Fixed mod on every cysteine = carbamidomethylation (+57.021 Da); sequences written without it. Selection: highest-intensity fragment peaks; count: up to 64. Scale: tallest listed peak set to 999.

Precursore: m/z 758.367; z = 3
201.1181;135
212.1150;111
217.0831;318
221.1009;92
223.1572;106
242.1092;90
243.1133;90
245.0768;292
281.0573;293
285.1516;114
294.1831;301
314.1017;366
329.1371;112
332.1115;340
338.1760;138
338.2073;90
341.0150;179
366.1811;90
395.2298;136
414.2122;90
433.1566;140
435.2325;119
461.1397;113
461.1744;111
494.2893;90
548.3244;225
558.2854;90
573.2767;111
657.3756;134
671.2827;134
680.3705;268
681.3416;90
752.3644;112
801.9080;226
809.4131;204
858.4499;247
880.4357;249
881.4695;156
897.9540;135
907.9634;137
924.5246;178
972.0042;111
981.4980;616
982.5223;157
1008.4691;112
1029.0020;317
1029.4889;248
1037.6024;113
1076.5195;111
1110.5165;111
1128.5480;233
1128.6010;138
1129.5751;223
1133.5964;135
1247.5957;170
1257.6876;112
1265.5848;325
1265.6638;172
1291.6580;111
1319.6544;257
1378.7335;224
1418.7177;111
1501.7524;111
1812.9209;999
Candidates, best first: {"DTDEPLSHIHFTAEGEVTFK": "50%", "DTDEPISHIHFTAEGEVTFK": "50%"}
Explained peaks under the best match: {"294.1831": "y2 +FK", "395.2298": "y3 +T", "494.2893": "y4 +V", "680.3705": "y6 +GE", "809.4131": "y7 +E", "880.4357": "y8 +A", "981.4980": "y9 +T", "1128.5480": "y10 +F", "1378.7335": "y12 +IH", "801.9080": "y14(2+) +SH", "858.4499": "y15(2+) +L", "1812.9209": "y16 +P", "1029.0020": "y18(2+) +DE", "217.0831": "b2 +DT", "332.1115": "b3 +D", "671.2827": "b6 +EPL", "1008.4691": "b9 +SHI", "573.2767": "b10(2+) +H", "1247.5957": "y11-H2O", "681.3416": "y12-NH3(2+)", "897.9540": "y16-H2O(2+)", "314.1017": "b3-H2O", "752.3644": "prec-H2O(3+)", "245.0768": "internal DE", "548.3244": "internal PLSHI"}

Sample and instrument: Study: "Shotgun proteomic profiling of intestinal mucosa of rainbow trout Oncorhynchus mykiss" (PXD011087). The sample originates from Oncorhynchus mykiss. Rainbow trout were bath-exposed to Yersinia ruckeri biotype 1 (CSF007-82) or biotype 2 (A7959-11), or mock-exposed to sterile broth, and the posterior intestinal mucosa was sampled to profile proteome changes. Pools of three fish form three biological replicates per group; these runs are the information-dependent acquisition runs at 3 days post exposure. The sample: material: posterior intestinal mucosa; treatment: Yersinia ruckeri biotype 2 (A7959-11) bath exposure; time: 3 days post exposure; extract: FASP tryptic digest. Digest: trypsin. MS instrument: TripleTOF 5600.